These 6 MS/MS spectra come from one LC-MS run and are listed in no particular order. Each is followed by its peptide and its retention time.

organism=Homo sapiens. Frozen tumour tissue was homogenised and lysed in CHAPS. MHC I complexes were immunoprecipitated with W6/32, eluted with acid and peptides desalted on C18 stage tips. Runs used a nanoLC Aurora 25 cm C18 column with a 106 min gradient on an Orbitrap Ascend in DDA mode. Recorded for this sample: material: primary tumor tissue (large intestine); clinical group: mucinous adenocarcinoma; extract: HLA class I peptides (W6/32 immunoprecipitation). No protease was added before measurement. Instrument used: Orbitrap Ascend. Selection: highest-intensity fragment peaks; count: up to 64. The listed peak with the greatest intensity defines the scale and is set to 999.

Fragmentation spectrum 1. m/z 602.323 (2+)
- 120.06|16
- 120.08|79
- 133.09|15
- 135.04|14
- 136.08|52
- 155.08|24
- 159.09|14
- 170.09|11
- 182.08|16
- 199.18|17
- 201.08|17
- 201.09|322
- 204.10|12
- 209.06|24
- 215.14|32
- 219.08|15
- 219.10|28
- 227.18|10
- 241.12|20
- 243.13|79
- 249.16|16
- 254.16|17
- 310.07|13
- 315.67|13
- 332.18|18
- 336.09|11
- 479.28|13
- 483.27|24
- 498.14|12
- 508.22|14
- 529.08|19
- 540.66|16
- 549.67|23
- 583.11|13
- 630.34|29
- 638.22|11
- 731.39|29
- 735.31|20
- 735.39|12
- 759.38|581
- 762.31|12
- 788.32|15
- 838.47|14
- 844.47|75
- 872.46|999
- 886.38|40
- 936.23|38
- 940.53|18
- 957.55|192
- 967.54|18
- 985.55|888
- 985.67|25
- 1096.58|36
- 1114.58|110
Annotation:
y2+ +EA 219.10
y3+ +L 332.18
b2+ +RP 254.16
b5+ +GTA 483.27
b6+ +F 630.34
b6++ 315.67
b7+ +E 759.38
b8+ +L 872.46
b9+ +L 985.55
b10+ +E 1114.58
y2-H2O+ 201.09
b9-H2O+ 967.54
b10-H2O+ 1096.58
a7+ 731.39
a8+ 844.47
a9+ 957.55
internal PG 155.08
internal LL-CO 199.18
internal EL-CO 215.14
internal LL 227.18
internal EL 243.13
immonium F 120.08
Proposed peptide: RPGTAFELLEA 99%
RT: 91.5 min

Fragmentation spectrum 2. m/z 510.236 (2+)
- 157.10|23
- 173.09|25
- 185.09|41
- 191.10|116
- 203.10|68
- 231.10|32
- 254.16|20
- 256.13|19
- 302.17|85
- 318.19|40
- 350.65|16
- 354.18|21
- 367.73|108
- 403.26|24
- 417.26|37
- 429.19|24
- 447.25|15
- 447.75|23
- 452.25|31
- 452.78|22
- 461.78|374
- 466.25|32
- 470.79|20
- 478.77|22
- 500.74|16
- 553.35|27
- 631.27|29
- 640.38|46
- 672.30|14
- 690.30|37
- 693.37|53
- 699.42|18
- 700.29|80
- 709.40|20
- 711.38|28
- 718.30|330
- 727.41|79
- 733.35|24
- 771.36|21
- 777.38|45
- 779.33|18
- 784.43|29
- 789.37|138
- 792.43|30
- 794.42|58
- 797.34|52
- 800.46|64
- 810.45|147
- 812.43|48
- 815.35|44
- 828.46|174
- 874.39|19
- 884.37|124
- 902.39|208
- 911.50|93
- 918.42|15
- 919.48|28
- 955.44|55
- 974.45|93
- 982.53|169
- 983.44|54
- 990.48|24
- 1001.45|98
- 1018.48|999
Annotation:
y3+ +PSV 302.17
y7+ 789.37
y8+ +E 918.42
b2+ +TE 231.10
b5+ +DRE 631.27
b6+ +S 718.30
b7+ +P 815.35
b8+ +S 902.39
y7-H2O+ 771.36
b6-H2O+ 700.29
b6-H2O++ 350.65
b7-H2O+ 797.34
b8-H2O+ 884.37
a2+ 203.10
a6+ 690.30
a8+ 874.39
Proposed peptide: TEDRESPSV 99%
RT: 21.9 min

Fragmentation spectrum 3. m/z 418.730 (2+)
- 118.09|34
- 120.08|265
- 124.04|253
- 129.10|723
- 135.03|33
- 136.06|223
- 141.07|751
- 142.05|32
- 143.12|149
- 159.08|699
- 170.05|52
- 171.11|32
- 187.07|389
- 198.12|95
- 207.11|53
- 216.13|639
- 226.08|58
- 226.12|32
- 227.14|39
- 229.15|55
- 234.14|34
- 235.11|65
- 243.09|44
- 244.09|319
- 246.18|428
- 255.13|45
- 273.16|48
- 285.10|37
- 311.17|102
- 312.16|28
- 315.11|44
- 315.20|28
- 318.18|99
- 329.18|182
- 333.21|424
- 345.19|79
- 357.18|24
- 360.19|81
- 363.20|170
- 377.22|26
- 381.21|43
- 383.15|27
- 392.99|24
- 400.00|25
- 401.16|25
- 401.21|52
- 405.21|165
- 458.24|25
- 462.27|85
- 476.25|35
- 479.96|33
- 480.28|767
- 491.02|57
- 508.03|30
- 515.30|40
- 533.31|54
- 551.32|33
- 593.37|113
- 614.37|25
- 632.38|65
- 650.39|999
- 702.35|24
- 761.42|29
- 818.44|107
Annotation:
y1+ +V 118.09
y2+ +K 246.18
y3+ +S 333.21
y4+ +F 480.28
y5+ +L 593.37
y6+ +G 650.39
b2+ +GE 187.07
b3+ +G 244.09
b4+ +L 357.18
b7++ +FSK 360.19
y2-NH3+ 229.15
y3-H2O+ 315.20
y4-H2O+ 462.27
y6-H2O+ 632.38
y7-H2O+ 761.42
y7-H2O++ 381.21
b3-H2O+ 226.08
b7-NH3+ 702.35
a2+ 159.08
a4+ 329.18
internal GL-CO 143.12
internal GL 171.11
internal SK-H2O 198.12
internal FS-CO 207.11
internal SK 216.13
internal FS 235.11
internal GLF 318.18
internal FSK-H2O 345.19
internal FSK 363.20
internal GLFS 405.21
immonium F 120.08
Proposed peptide: GEGLFSKV 99%
RT: 69.1 min

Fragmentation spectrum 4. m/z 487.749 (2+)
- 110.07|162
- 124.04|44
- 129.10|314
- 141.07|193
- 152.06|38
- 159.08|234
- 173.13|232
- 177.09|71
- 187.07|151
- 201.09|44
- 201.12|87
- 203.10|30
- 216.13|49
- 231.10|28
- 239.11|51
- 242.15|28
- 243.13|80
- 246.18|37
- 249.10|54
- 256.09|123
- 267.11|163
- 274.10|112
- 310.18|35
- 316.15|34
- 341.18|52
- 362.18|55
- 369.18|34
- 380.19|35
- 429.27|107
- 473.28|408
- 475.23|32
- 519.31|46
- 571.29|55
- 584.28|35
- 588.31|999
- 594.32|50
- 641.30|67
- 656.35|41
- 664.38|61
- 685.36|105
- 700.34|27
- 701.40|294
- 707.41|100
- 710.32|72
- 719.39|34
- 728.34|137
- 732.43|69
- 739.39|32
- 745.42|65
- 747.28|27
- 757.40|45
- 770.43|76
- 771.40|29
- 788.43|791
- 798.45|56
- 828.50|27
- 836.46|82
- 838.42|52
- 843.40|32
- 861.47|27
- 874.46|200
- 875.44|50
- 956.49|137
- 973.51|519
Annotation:
y4+ 473.28
y5+ +D 588.31
y6+ +L 701.40
y7+ +S 788.43
b2+ +GE 187.07
b3+ +S 274.10
b8+ 843.40
y2-H2O+ 242.15
y2-NH3+ 243.13
y5-NH3+ 571.29
y7-NH3+ 771.40
b3-H2O+ 256.09
b4-H2O+ 369.18
a2+ 159.08
internal SL-CO 173.13
internal SL 201.12
internal SLD 316.15
Proposed peptide: GESLDGRQI 99%
Looks chimeric with: HEIGFGSKV, 2+, precursor 487.26. Ions: y2+ 246.18, b2+ 267.11, b3+ 380.19, b5+ 584.28, y6+ 594.32, b6+ 641.30, y7+ 707.41, b7+ 728.34, y8+ 836.46
RT: 43.2 min

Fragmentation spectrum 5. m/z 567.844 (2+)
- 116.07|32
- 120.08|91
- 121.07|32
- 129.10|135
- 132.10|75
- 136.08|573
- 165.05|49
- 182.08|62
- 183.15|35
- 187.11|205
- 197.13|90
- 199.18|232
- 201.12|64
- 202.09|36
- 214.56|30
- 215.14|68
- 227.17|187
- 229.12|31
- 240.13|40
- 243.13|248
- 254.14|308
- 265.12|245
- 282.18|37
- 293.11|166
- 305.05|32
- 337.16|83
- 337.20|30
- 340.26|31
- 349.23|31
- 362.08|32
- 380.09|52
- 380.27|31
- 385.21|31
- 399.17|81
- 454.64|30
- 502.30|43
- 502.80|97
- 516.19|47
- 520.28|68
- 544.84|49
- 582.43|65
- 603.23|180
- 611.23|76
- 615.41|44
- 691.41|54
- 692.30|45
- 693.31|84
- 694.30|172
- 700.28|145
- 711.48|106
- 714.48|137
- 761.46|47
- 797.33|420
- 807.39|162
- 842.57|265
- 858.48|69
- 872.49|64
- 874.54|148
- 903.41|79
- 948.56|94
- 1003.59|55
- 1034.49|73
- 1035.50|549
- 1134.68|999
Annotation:
y1+ +I 132.10
y5+ 615.41
y6+ +V 714.48
y7+ +K 842.57
b2+ +YE 293.11
b4+ +KV 520.28
b6+ +KL 761.46
b7+ +L 874.54
b8+ +E 1003.59
b8++ 502.30
y2-H2O+ 243.13
y6-NH3++ 349.23
a2+ 265.12
precursor+ 1134.68
immonium Y 136.08
Proposed peptide: YEKVKLLEI 99%
RT: 78.8 min

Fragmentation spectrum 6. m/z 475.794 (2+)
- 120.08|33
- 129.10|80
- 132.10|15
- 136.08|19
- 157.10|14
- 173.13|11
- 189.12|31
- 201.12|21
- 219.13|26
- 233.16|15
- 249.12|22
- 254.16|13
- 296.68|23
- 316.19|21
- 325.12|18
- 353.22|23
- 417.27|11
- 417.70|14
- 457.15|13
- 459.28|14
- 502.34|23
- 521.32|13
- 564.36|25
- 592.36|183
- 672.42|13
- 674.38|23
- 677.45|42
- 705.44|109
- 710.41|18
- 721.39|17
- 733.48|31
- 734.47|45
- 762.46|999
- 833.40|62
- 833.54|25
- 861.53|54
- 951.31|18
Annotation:
y2+ +VA 189.12
b2+ +RP 254.16
b5+ +LPG 521.32
b6+ +A 592.36
b6++ 296.68
b7+ +L 705.44
b7++ 353.22
b8+ +G 762.46
b9+ +V 861.53
a6+ 564.36
a7+ 677.45
a8+ 734.47
a9+ 833.54
internal GV-CO 129.10
internal GV 157.10
Proposed peptide: RPLPGALGVA 99%
RT: 61.1 min